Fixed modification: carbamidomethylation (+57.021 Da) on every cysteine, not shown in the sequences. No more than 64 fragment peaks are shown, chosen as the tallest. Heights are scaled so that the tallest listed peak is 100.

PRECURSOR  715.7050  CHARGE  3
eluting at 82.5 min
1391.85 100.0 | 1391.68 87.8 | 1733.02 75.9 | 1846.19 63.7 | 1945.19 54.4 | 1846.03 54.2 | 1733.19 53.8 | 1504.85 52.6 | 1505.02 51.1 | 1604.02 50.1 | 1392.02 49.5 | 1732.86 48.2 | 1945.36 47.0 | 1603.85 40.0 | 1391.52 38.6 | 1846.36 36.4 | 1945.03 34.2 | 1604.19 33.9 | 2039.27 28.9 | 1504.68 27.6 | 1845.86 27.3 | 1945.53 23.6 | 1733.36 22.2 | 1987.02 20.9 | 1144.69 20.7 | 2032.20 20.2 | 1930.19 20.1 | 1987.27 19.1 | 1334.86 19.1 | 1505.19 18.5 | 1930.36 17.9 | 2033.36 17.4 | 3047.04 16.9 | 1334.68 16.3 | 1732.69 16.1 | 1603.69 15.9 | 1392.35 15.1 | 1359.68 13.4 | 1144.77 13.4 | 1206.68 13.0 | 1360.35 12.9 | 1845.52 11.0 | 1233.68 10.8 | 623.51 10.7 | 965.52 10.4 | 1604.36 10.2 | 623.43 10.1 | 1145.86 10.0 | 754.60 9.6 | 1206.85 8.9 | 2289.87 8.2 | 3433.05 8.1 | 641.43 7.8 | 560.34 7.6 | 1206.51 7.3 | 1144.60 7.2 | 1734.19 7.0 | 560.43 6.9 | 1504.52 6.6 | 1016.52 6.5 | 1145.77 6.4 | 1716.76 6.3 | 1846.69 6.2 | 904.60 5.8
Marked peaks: y_12 = 1391.85, y_15 = 1733.02, y_16 = 1846.19, y_17 = 1945.19, y_13 = 1504.85, y_14 = 1604.02, y_18 = 2032.20, y_11 = 1334.86, y_18 isotope = 2033.36, y_10 = 1233.68, b_6-H2O = 623.51, b_7 = 754.60, b_6 = 641.43, y_9 2+ = 560.34, y_18 2+ = 1016.52
First choice: ISVLEVIGTNQTDDKELDR (confidence 99%)
PTMs: none; Precursor error: -1.4 ppm; Matched intensity: 32%; Bonds covered: 10 of 18; Stretches of unproven order: Q11-R19

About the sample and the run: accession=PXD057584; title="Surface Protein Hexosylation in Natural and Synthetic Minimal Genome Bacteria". The study covers Mycoplasmoides genitalium G37 and Mycoplasma mycoides subsp. capri str. GM12. The study tests whether the surface protein hexosylation system, which uses hexoses cleaved from exogenous oligosaccharides, is conserved in minimal-genome mycoplasmas, including the synthetic minimal bacterium JCVI-Syn3A. Membrane-enriched proteins were digested and analysed by LC-MS/MS to find hexosylated peptides and sites. Stationary-phase cells grown in SP4 with maltose, PBS-washed, osmotically lysed, membranes pelleted at 36,000 x g; Rapigest, reduction/alkylation, trypsin/Lys-C digest, C18 cleanup; nanoLC C18 on Orbitrap Velos Pro, top-18 CID DDA. Protein cleavage by trypsin. MS instrument: LTQ Orbitrap Velos Pro. MS2 resolution: low (0.5 m/z tolerance).